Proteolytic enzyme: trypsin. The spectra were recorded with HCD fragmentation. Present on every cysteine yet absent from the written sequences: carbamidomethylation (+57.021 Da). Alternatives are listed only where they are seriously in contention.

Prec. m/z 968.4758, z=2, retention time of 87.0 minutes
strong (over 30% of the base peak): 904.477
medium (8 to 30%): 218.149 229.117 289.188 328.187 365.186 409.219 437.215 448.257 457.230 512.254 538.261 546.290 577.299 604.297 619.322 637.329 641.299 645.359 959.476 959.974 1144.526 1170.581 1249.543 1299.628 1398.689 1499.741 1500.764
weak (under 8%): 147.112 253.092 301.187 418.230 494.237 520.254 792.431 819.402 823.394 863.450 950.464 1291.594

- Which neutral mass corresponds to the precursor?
  The expression (m/z − 1.00728) × 2 evaluates to 1934.937 Da.

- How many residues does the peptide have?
  Residue count: 19.

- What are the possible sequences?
  AIDHTVEGSYAFVGAEAAK - very high

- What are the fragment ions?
  147.112: y1, 218.149: y2, 289.188: y3, 418.230: y4, 546.290: y6, 645.359: y7, 792.431: y8, 1170.581: y12, 1299.628: y13, 1398.689: y14, 1499.741: y15, 437.215: b4, 538.261: b5, 637.329: b6, 823.394: b8, 1144.526: b11, 1291.594: b12, 520.254: b5-H2O, 619.322: b6-H2O, 409.219: a4, 959.476: prec-H2O++, 959.974: prec-NH3++, 229.117: internal ID, 253.092: internal DH

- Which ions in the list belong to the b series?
  b4, b5, b6, b8, b11 and b12.

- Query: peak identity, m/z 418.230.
  m/z 418.230 is identified as y4, representing the last 4 residues (EAAK), charge 1+.

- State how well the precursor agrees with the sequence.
  Expected m/z 968.4760; deviation -0.2 ppm.